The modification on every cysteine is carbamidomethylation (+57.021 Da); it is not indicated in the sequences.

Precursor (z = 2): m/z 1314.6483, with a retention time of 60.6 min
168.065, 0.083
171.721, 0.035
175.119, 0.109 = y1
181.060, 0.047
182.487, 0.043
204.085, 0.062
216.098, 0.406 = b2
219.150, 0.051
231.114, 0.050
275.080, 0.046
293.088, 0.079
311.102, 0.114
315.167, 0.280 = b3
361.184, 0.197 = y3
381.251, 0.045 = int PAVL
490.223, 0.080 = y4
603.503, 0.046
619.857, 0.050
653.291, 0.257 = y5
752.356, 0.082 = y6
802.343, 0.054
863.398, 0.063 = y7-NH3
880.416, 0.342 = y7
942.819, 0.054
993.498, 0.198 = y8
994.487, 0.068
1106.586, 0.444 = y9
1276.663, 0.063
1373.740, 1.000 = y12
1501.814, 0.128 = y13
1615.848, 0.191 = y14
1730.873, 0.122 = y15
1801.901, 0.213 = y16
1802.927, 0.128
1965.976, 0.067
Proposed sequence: SQVFTTYADNQPAVLIQVYEGER (0.99)
Modifications: none
Monoisotopic mass: 2627.2867 Da
Precursor mass error: -1.8 ppm
Cleavages seen: 15 of 22

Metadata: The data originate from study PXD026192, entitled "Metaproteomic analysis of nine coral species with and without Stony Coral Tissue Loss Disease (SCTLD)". Protease: trypsin. Run on Orbitrap Fusion Lumos.